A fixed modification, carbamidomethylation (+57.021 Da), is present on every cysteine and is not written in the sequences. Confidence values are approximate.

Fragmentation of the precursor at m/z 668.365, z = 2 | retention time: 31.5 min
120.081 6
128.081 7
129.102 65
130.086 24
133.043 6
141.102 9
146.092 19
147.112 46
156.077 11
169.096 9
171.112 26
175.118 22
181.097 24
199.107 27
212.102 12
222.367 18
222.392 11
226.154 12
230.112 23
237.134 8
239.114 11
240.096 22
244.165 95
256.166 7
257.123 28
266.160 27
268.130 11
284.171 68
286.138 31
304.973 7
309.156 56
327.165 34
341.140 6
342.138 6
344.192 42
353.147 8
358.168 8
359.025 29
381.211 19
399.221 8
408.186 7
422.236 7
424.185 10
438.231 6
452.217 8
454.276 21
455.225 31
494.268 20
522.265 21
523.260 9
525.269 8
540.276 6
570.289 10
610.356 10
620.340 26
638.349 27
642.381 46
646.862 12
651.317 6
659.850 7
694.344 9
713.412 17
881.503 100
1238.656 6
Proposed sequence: PTQQPAAPTSLPK
Probability correct: 0.99
Alternatives: n/a
Formula: C59H98N16O19 | Theoretical neutral mass: 1334.7194 Da | Share of listed intensity explained: 58% | Bonds covered: 8 of 12 | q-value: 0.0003 | Observed mass: 1334.715 Da
Ions assigned: y1-H2O+ (129.10), y1-NH3+ (130.09), int. PA-CO (141.10), y1+ (147.11), int. PA (169.10), a2+ (171.11), b2-H2O+ (181.10), b2+ (199.11), int. TQ-H2O (212.10), y2-H2O+ (226.15), int. TQ (230.11), y2+ (244.17), int. QQ (257.12), int. PTS-H2O (268.13), int. PTS (286.14), b3-H2O+ (309.16), b3+ (327.17), int. TQQ (358.17), int. PTSL (399.22), int. PAAPT (438.23), b4+ (455.23), int. PAAPTS (525.27), y6+ (642.38), precursor-NH3++ (659.85), b7+ (694.34), y7+ (713.41), y9+ (881.50), y12+ (1238.66)

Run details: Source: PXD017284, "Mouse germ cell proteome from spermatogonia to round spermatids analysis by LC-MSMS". The sample originates from Mus musculus. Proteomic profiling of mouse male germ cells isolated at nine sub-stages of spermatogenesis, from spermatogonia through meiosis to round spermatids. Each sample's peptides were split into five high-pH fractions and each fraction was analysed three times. Proteins were subjected to digestion with trypsin. MS instrument: Q Exactive HF | fragmentation: HCD.